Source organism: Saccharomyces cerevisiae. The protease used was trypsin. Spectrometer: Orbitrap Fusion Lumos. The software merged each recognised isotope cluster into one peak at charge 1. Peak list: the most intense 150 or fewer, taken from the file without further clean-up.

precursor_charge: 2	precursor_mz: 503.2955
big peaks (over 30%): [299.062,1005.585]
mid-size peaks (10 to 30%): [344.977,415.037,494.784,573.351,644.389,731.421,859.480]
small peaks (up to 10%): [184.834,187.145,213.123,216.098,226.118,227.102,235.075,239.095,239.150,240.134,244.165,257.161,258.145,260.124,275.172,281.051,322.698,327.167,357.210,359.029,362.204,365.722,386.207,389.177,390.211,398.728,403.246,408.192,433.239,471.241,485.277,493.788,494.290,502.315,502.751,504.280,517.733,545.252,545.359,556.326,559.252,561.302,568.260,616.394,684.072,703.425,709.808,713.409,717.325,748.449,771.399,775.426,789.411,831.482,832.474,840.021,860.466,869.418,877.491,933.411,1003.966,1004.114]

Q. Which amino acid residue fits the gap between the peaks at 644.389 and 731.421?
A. The two peaks differ by 87.032; this matches serine (S), residue mass 87.032.

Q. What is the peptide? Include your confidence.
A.
- RVFVAASQK: firm

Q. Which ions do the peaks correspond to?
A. b2-NH3 (239.150); y2-H2O (257.161); y2-NH3 (258.145); y2 (275.172); b6^2+ (322.698); b7-H2O^2+ (357.210); y3 (362.204); b3 (403.246); y4 (433.239); parent-H2O^2+ (494.290); parent-NH3^2+ (494.784); a5 (545.359); b5-NH3 (556.326); b5 (573.351); a6 (616.394); b6 (644.389); a7 (703.425); b7-H2O (713.409); b7 (731.421); a8 (831.482); a8 M+1 (832.474); b8 (859.480); parent (1005.585)